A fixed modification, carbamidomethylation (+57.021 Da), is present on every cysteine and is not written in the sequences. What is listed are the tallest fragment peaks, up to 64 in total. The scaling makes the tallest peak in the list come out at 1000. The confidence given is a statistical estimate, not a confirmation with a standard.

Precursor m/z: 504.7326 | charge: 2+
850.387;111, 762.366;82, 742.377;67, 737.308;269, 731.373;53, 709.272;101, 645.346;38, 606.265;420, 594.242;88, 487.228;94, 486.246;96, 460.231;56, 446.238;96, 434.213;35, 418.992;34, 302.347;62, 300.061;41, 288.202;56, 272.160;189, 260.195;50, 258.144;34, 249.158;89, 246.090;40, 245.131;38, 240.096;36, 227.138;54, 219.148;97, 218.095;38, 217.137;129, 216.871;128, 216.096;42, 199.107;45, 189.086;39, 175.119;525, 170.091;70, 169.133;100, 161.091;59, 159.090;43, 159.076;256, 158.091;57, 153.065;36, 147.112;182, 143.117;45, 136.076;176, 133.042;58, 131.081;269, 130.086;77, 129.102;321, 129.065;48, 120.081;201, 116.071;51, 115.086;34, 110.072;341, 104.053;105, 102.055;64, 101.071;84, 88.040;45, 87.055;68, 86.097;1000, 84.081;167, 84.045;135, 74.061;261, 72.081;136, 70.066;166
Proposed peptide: SALMCAAER, probability 99%
Modified residues: only the fixed ones
Intensity explained: 46%
Bond coverage: 5 of 8
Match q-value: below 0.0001
Stretches of unproven order: S1-A2, A6-E8
Fragment matches: imm. E-H2O 84.045, imm. L/I 86.097, imm. E 102.055, imm. M 104.053, a2 131.081, imm. C(cam) 133.042, y1-NH3 158.091, b2 159.076, y1 175.119, internal LM-CO 217.137, internal LM 245.131, b3 272.160, y4 446.238, y5 606.265, y6 737.308, y7 850.387

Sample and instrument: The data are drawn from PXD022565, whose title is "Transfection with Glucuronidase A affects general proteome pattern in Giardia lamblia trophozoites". The sample was taken from Giardia duodenalis assemblage B. Digest: trypsin. Note that the data were acquired on Q Exactive HF with HCD fragmentation.